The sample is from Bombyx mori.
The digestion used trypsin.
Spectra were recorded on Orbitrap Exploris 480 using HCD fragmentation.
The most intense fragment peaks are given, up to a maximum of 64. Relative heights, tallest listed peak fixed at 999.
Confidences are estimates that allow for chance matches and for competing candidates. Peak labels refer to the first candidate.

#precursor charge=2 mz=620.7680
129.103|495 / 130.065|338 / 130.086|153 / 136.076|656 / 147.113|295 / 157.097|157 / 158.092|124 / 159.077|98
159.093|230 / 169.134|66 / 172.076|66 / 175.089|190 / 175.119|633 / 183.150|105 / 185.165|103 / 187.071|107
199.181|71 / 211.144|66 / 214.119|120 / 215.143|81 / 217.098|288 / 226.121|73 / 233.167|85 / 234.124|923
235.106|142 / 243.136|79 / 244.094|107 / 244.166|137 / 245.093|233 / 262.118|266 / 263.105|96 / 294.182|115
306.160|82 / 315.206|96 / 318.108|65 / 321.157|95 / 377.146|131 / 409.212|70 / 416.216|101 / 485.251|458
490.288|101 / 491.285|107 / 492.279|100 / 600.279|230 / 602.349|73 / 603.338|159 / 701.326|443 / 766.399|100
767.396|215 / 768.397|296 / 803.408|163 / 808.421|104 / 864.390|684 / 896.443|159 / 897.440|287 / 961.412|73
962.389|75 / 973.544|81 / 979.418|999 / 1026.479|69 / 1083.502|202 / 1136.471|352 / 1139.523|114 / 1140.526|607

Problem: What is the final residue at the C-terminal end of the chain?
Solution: R (arginine).

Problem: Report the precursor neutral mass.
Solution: Applying (m/z − 1.00728) × 2 yields 1239.521 Da.

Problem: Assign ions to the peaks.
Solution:
175.119	y(1) +R
485.251	y(3) +FY
600.279	y(4) +D
701.326	y(5) +T
864.390	y(6) +Y
979.418	y(7) +D
262.118	b(2) +NF
377.146	b(3) +D
158.092	y(1)-NH3
321.157	y(2)-NH3
961.412	y(7)-H2O
962.389	y(7)-NH3
245.093	b(2)-NH3
234.124	a(2)
235.106	internal-FD-CO
263.105	internal-FD
136.076	Imm-Y

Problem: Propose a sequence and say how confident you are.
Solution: NFDYTDFYR
Certainty: secure, 99%

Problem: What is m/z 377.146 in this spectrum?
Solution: m/z 377.146 is identified as b(3), representing the first 3 residues (NFD), charge 1+.

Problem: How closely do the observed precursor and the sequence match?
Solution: The calculated m/z is 620.7671, so the error is +1.4 ppm.